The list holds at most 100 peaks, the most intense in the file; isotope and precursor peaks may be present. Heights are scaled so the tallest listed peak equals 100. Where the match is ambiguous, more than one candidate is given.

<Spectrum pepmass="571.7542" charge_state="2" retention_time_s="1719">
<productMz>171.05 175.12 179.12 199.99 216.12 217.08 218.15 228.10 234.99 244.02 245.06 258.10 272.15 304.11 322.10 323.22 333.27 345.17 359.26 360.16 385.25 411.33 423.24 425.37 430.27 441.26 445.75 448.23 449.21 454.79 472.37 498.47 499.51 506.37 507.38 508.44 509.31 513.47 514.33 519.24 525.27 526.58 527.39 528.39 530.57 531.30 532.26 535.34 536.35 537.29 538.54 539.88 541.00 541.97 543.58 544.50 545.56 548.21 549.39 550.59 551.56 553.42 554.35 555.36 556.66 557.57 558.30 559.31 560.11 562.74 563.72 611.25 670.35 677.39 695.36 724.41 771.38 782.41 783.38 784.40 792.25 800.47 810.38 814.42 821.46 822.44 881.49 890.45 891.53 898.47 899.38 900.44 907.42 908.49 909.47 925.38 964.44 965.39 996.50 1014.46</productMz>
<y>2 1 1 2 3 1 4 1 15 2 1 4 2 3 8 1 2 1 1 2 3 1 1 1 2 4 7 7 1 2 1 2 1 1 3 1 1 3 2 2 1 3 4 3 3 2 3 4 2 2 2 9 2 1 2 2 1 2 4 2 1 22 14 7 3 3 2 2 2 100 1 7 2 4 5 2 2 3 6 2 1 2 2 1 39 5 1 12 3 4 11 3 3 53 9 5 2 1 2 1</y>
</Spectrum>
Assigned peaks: 218.15 y2 +AK, 333.27 y3 +D, 448.23 y4 +D, 611.25 y5 +Y, 724.41 y6 +L, 821.46 y7 +P, 908.49 y8 +S, 234.99 b2 +SM[Oxidation], 322.10 b3 +S, 532.26 b5 +PL, 695.36 b6 +Y, 810.38 b7 +D, 925.38 b8 +D, 890.45 y8-H2O, 304.11 b3-H2O, 677.39 b6-H2O, 907.42 b8-H2O, 562.74 prec-H2O++, 449.21 y4 M+1, 822.44 y7 M+1, 891.53 y8-H2O M+1, 909.47 y8 M+1
Best hit: SM[Oxidation]SPLYDDAK
Reliability: high
PTMs: oxidation on M2 | Theoretical neutral mass: 1141.4961 Da | Precursor error: -2.0 ppm | Matched intensity: 57% | Bond coverage: 7 of 9 | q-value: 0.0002 | Source protein: Cysteine desulfurase IscS (iscS2, Q18BE4) | Position in protein: 382-391 | Taxon: Clostridioides difficile | Observed mass: 1141.494 Da | Stretches of unproven order: S1-M2, A9-K10

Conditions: Organism: Clostridioides difficile 630. The study establishes 15N metabolic labeling for relative protein quantification in Clostridioides difficile 630Δerm. Cytosolic proteomes of cells grown in complex medium (BHI) and two minimal media (CDMM, CDCM), harvested in late exponential and early stationary phase in biological triplicates, were spiked with a 15N-labelled heavy standard and compared with label-free quantification (NSAF, LFQ). Recorded for this sample: strain: 630Δerm; material: cells; extract: cytosolic protein fraction; medium: brain heart infusion (BHI) complex medium; time: late exponential phase; internal standard: 15N-labelled cells grown on 15N-CDCM. Proteolysis was carried out with trypsin. The spectra come from LTQ Orbitrap Velos, and fragmentation was by CID. Expect fragment mass errors of up to 0.5 m/z.